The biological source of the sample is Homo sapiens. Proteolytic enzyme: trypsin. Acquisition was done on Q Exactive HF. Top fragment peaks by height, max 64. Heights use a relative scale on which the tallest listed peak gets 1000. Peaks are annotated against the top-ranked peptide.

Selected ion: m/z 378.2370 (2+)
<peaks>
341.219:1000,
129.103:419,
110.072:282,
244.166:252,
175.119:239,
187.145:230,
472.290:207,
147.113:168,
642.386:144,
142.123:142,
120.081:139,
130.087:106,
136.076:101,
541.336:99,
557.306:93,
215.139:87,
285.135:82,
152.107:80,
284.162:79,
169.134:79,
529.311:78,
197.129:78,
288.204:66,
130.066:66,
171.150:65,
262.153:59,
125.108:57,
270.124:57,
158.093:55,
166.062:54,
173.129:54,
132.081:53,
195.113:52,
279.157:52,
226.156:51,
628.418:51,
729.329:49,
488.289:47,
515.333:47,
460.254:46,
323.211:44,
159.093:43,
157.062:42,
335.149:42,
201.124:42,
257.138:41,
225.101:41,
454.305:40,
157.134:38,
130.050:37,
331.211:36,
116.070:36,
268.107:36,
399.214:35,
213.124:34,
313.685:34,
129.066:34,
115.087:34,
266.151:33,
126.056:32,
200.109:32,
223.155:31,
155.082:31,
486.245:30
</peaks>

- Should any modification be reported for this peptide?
  No modification to report.

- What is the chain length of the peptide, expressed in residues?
  It has 7 residues.

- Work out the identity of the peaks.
  147.113 -> y1 +K; 244.166 -> y2 +P; 341.219 -> y3 +P; 454.305 -> y4 +L; 541.336 -> y5 +S; 642.386 -> y6 +T; 215.139 -> b2 +LT; 129.103 -> y1-H2O; 130.087 -> y1-NH3; 226.156 -> y2-H2O; 323.211 -> y3-H2O; 197.129 -> b2-H2O; 284.162 -> b3-H2O; 187.145 -> a2

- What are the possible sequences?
  LTSLPPK [0.99]

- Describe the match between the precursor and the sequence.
  The calculated m/z is 378.2367, so the error is +0.7 ppm.

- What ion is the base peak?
  That peak, m/z 341.219, is y3: the last 3 residues (PPK), charge 1+.